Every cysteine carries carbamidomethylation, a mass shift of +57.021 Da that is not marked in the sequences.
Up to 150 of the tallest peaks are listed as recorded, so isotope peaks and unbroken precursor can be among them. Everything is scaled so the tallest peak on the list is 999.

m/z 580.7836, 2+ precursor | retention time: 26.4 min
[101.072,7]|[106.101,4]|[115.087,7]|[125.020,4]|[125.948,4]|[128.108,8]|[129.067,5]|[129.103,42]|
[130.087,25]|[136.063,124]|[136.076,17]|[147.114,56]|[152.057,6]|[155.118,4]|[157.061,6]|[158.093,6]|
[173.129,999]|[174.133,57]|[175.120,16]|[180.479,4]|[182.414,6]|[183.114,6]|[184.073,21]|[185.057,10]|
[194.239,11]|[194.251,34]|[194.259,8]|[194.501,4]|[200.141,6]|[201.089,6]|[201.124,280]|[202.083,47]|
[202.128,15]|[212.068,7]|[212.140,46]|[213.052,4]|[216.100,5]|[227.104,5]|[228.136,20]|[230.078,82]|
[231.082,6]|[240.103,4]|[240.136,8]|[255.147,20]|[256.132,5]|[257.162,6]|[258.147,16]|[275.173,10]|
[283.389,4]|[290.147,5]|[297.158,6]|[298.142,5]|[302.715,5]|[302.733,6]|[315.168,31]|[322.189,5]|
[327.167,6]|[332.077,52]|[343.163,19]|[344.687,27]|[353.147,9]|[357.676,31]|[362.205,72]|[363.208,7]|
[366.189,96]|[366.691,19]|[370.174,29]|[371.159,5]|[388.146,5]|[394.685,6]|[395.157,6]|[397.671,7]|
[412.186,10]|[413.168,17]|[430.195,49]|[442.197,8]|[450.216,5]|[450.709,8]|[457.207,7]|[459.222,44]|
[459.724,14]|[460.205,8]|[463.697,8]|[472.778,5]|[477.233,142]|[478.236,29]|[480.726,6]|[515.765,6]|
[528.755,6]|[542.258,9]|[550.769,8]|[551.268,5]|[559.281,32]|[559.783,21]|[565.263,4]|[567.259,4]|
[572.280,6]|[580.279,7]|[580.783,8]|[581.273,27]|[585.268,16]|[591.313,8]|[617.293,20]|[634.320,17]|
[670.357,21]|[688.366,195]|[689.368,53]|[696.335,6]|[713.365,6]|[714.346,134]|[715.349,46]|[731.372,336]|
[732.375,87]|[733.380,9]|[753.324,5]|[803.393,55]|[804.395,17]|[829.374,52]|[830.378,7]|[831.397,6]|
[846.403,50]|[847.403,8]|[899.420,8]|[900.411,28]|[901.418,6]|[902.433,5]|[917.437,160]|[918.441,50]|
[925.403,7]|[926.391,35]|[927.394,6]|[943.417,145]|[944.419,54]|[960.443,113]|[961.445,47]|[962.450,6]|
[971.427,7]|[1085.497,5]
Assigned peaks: y1 +K at 147.114; y2 +Q at 275.173; y3 +S at 362.205; y4 +D at 477.233; y5 +R[+0.9840] at 634.320; y6 +P at 731.372; y6^2+ at 366.189; y7 +D at 846.403; y8 +N at 960.443; y8^2+ at 480.726; b2 +SL at 201.124; b3 +N at 315.168; b4 +D at 430.195; y1-18 at 129.103; y1-17 at 130.087; y2-18 at 257.162; y2-17 at 258.147; y4-18 at 459.222; y4-17 at 460.205; y5-17 at 617.293; y6-18 at 713.365; y6-17 at 714.346; y6-17^2+ at 357.676; y7-17 at 829.374; y8-17 at 943.417; y9-17^2+ at 528.755; b2-18 at 183.114; b3-18 at 297.158; b3-17 at 298.142; b4-18 at 412.186; b4-17 at 413.168; a2 at 173.129; parent^2+ at 580.783; internal-LN-28 at 200.141; internal-ND-28 at 202.083; internal-SQ at 216.100; internal-LN at 228.136; internal-ND at 230.078; internal-PR[+0.9840] at 255.147; internal-LND at 343.163; internal-DPR[+0.9840] at 370.174; internal-PR[+0.9840]DS at 457.207; internal-PR[+0.9840]DSQ at 585.268; Q immonium at 101.072; a2 iso1 at 174.133; b2 iso1 at 202.128; internal-ND iso1 at 231.082; y3 iso1 at 363.208; y6^2+ iso1 at 366.691; y4 iso1 at 478.236; y6-17 iso1 at 715.349; y6 iso1 at 732.375; y6 iso2 at 733.380; y7-17 iso1 at 830.378; y7 iso1 at 847.403; y8-17 iso1 at 944.419; y8 iso1 at 961.445; y8 iso2 at 962.450
Matches: {"SLNDPR[+0.9840]DSQK": "50%", "SLNDPRDSQ[+0.9840]K": "45%"}
The site of the modification is ambiguous.
Protein's organism: Homo sapiens

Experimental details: The biological material was derived from Homo sapiens. Experimental condition: material: saliva; clinical group: healthy; fraction: 5. Peptides were generated by digestion with trypsin. The technique used to fragment the peptides was HCD.